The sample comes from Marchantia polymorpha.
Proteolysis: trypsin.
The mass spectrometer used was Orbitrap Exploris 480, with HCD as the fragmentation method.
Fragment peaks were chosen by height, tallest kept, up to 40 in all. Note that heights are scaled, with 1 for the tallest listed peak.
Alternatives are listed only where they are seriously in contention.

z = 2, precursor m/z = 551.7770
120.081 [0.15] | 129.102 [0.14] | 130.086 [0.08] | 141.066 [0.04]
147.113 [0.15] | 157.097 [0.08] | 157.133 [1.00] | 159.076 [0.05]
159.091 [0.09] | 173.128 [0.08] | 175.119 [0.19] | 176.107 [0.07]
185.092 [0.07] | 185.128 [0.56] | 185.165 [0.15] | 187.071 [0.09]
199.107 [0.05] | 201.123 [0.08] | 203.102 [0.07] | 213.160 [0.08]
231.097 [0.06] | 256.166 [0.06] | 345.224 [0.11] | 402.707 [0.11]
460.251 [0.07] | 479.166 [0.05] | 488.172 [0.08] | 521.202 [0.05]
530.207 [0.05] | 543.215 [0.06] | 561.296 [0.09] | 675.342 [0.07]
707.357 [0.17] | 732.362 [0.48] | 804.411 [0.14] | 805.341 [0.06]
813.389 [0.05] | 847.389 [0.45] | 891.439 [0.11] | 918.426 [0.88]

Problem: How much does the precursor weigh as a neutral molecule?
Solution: Evaluating 2 × (m/z − 1.00728) gives 1101.539 Da.

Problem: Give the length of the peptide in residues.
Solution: Its length is 11 residues.

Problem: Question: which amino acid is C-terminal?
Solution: Residue: arginine (R).

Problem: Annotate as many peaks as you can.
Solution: 175.12: y1+, 345.22: y3+, 460.25: y4+, 561.30: y5+, 675.34: y6+, 732.36: y7+, 847.39: y8+, 918.43: y9+, 185.13: b2+, 256.17: b3+, 157.13: a2+, 159.08: AD-CO internal, 187.07: AD internal

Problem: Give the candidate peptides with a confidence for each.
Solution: ALADGNTDAVR
Confidence in the match: firm
Could also be: none close

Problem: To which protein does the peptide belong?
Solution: Uncharacterized protein (AXG93_903s1110, A0A176VZB9), residues 320 to 330.

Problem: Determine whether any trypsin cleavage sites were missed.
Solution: No missed cleavages.